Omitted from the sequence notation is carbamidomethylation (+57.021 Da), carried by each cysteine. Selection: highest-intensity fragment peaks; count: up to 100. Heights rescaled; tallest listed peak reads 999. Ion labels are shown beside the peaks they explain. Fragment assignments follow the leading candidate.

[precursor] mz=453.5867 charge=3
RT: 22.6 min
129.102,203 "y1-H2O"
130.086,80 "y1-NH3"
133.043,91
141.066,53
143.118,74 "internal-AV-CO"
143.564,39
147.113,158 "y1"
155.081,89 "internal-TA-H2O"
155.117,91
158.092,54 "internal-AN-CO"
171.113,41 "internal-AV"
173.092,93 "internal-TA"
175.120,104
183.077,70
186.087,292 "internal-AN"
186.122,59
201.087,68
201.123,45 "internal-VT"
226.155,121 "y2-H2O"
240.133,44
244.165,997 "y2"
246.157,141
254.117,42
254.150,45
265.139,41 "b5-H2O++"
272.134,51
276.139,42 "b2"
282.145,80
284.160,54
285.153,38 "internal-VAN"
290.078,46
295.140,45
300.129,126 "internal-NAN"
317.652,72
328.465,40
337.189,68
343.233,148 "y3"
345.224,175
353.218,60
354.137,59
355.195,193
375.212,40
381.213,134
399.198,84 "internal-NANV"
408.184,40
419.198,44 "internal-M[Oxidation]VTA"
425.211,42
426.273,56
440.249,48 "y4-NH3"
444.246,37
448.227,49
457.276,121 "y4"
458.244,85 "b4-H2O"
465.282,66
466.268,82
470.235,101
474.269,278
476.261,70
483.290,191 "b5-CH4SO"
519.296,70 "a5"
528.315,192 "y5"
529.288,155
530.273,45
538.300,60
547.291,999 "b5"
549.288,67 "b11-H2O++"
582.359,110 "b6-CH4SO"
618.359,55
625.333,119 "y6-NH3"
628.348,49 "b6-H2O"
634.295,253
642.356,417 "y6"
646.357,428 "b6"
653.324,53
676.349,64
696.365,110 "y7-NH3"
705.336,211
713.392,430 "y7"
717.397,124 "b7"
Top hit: KM[Oxidation]VTAVANANVPK (confidence 0.99)
Molecular formula: C58H103N17O18S
Calculated mass: 1357.7388 Da
Cleavages seen: 9 of 12
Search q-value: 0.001
From protein: Propionyl CoA carboxylase beta subunit (lpg1827, Q5ZUH1)
Protein's organism: Legionella pneumophila
Precursor neutral mass: 1357.738 Da

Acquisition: The study's record names Legionella pneumophila subsp. pneumophila and Legionella pneumophila subsp. pneumophila str. Philadelphia 1. Sample conditions: strain: Philadelphia 1 (ATCC 33152); extract: StrepXT affinity purification, SDS-PAGE gel band. For digestion, trypsin was used. Measured on Orbitrap Exploris 240.